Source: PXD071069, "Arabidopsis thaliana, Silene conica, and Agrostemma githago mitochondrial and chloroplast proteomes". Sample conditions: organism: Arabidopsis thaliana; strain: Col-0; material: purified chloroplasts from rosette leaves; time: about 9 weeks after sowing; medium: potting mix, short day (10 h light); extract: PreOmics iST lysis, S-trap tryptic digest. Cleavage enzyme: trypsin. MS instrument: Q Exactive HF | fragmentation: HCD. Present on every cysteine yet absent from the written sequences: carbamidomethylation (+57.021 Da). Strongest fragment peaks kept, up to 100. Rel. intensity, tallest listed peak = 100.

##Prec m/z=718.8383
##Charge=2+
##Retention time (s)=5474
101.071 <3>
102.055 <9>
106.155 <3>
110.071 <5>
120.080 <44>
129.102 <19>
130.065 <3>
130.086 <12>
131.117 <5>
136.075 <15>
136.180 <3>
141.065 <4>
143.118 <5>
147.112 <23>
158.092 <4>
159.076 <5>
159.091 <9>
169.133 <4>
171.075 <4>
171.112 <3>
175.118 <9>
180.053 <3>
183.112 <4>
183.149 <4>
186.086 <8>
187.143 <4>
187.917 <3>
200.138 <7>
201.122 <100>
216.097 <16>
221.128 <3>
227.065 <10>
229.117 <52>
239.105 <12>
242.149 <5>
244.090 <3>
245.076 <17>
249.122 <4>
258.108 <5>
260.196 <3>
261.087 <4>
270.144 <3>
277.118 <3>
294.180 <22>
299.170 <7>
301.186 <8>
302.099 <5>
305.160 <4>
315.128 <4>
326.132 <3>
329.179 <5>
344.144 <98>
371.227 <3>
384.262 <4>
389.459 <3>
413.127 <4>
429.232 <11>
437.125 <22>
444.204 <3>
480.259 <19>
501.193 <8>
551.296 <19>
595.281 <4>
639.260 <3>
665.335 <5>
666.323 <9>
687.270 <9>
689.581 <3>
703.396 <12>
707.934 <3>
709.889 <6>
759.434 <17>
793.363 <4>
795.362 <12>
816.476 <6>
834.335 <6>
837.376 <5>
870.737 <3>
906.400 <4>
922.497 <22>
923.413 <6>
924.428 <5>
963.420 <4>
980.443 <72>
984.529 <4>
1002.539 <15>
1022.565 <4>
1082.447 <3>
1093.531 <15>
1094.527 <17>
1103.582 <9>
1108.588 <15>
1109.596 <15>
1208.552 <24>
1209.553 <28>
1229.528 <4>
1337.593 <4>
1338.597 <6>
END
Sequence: VEDIGQEDAWFK
How sure: 99%
Alternatives: n/a
PTMs: none
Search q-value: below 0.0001
Neutral mass: 1435.662 Da
Ion assignments: imm(Q) = 101.071; imm(E) = 102.055; imm(F) = 120.080; y1-H2O+ = 129.102; y1-NH3+ = 130.086; int(IG-CO) = 143.118; y1+ = 147.112; int(GQ-CO) = 158.092; imm(W) = 159.091; int(IG) = 171.112; int(GQ) = 186.086; a2+ = 201.122; int(ED-H2O) = 227.065; b2+ = 229.117; int(ED) = 245.076; int(QE) = 258.108; y2+ = 294.180; int(IGQ) = 299.170; int(GQE) = 315.128; b3-H2O+ = 326.132; b3+ = 344.144; y3+ = 480.259; y4+ = 551.296; y5+ = 666.323; y6+ = 795.362; y7-NH3+ = 906.400; y8-NH3+ = 963.420; y8+ = 980.443; y9+ = 1093.531; y9+ 13C = 1094.527; y10+ = 1208.552; y10+ 13C = 1209.553; y11+ = 1337.593; y11+ 13C = 1338.597
Likely also present: TGGISVYPLTSSVR, 2+, precursor 718.89. Ions: b2+ = 159.076; y1+ = 175.118; b3+ = 216.097; b4+ = 329.179; y7+ = 759.434; y8+ = 922.497; y10+ = 1108.588